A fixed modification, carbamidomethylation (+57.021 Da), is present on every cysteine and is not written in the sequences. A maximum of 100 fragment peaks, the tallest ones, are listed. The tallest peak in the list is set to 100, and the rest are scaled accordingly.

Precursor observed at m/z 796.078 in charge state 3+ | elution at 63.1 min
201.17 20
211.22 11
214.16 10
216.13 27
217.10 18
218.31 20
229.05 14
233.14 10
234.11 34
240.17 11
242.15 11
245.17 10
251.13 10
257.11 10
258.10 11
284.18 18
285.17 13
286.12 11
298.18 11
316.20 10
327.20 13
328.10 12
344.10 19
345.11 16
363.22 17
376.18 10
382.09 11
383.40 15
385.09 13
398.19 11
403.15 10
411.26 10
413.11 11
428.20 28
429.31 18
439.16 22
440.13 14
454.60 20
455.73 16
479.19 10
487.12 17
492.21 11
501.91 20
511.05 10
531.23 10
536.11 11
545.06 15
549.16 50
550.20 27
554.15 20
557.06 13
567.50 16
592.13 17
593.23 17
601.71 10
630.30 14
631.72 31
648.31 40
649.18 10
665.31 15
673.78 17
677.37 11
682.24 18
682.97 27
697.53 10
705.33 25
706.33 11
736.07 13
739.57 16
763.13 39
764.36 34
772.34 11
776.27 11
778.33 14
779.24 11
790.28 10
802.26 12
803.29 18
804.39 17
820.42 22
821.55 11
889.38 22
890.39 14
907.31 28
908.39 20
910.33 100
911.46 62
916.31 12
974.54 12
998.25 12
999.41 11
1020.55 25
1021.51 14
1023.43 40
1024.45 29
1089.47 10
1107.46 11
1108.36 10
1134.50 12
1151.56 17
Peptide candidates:
- [Gln->pyro-Glu]-QAAKPLLDSLSQQIFDVGEESK - very strong
Chemical formula: C105H168N26O37
Calculated monoisotopic mass: 2385.2064 Da
Bonds covered: 15 of 21
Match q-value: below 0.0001
Source protein: Uncharacterized oxidoreductase YfjR (yfjR, O34969)
Protein positions: 144-165
Measured neutral mass: 2385.212 Da
Order not fixed by the main ion series: Q1-K4, S9-L10, S21-K22
Interpreted peaks:
234.11 → y2
363.22 → y3
492.21 → y4
549.16 → y5
648.31 → y6
763.13 → y7
910.33 → y8
1023.43 → y9
1151.56 → y10
382.09 → b4
479.19 → b5
240.17 → b5²⁺
705.33 → b7
820.42 → b8
1020.55 → b10
1107.46 → b11
1134.50 → y10-NH3
649.18 → y6 13C
706.33 → b7 13C
821.55 → b8 13C
911.46 → y8 13C
1021.51 → b10 13C
1024.45 → y9 13C

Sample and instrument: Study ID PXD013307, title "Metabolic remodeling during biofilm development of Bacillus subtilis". Sample: Bacillus subtilis subsp. subtilis NCIB 3610 = ATCC 6051 = DSM 10. The peptides result from digestion with trypsin. Ion dissociation was performed by HCD. Fragments were measured at unit resolution, so match them within 0.5 m/z.